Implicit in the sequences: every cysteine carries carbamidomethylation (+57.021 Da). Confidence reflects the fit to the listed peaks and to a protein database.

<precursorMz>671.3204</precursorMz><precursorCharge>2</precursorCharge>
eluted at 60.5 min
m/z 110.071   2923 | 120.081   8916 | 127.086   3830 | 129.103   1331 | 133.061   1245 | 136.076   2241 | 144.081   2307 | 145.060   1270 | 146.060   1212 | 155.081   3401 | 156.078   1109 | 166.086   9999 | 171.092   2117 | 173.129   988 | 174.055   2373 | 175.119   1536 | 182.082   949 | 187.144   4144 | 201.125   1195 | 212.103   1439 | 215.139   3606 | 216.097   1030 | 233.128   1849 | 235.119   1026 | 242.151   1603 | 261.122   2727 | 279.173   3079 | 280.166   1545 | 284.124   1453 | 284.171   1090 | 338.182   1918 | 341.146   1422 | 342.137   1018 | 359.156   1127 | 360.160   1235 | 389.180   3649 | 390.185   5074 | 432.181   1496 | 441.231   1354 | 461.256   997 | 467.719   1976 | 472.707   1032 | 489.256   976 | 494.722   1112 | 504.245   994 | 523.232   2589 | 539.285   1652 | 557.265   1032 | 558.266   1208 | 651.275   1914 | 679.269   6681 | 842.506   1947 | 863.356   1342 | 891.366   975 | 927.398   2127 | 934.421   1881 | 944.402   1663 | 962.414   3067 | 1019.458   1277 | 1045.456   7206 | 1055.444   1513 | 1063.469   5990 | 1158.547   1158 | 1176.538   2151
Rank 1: GPEEEHPSVTLF, 0.99
Modifications: none; Molecular formula: C60H88N14O21; Share of listed intensity explained: 57%; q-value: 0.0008; Protein: Aminoacylase-1 (ACY1, Q03154); Species: Homo sapiens; Measured neutral mass: 1340.626 Da; Residues the ladder does not order: G1-P2, E4-H6, P7-S8
Annotated peaks: 166.086 (y1), 279.173 (y2), 155.081 (b2), 284.124 (b3), 679.269 (b6), 863.356 (b8), 432.181 (b8^2+), 962.414 (b9), 1063.469 (b10), 1176.538 (b11), 944.402 (b9-H2O), 472.707 (b9-H2O^2+), 1045.456 (b10-H2O), 523.232 (b10-H2O^2+), 1158.547 (b11-H2O), 127.086 (a2), 651.275 (a6), 934.421 (a9), 173.129 (internal VT-CO), 187.144 (internal TL-CO), 201.125 (internal VT), 215.139 (internal TL), 235.119 (internal HP), 110.071 (H immonium), 120.081 (F immonium)

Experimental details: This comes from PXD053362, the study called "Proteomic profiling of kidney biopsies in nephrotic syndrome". Derived from Homo sapiens. The sample: material: laser-microdissected kidney biopsy tissue (FFPE); clinical group: idiopathic nephrotic syndrome. The peptides result from digestion with trypsin. Spectra were recorded on Orbitrap Exploris 480 using HCD fragmentation.